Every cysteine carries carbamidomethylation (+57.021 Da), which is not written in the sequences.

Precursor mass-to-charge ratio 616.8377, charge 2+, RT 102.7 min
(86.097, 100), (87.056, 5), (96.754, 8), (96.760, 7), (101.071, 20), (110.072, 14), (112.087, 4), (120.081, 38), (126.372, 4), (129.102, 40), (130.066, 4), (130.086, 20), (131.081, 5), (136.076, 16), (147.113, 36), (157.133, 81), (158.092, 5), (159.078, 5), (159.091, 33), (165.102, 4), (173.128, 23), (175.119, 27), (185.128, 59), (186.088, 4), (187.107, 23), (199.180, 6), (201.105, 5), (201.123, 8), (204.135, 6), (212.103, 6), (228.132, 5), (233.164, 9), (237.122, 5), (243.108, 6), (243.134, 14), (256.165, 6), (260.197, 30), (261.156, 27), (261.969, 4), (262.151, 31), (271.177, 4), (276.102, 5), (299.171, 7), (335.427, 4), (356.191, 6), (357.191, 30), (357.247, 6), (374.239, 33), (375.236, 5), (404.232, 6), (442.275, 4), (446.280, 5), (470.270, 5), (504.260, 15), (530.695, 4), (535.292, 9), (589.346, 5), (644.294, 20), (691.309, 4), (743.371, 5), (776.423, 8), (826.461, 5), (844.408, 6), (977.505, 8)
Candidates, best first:
- ALASNQIM(ox)QLK (99%)
Intensity explained: 45%
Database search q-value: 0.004
Protein match: glutaryl-CoA dehydrogenase (ETF) (TRIADDRAFT_63329, B3S1G0)
Protein positions: 245-255
Order taken from the database: A1-L2, S4-N5, Q6-I7, M8-Q9
Annotation: 86.097 -> imm L/I, 87.056 -> imm N, 101.071 -> imm Q, 129.102 -> y1-H2O, 130.086 -> y1-NH3, 147.113 -> y1, 157.133 -> a2, 185.128 -> b2, 256.165 -> b3, 260.197 -> y2, 356.191 -> int. NQI, 535.292 -> y4, 776.423 -> y6, 977.505 -> y8

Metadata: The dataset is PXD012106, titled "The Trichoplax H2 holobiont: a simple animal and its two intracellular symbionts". This one is from Trichoplax sp. H2. Digestion was done with trypsin. Recorded with HCD fragmentation (instrument: Q Exactive).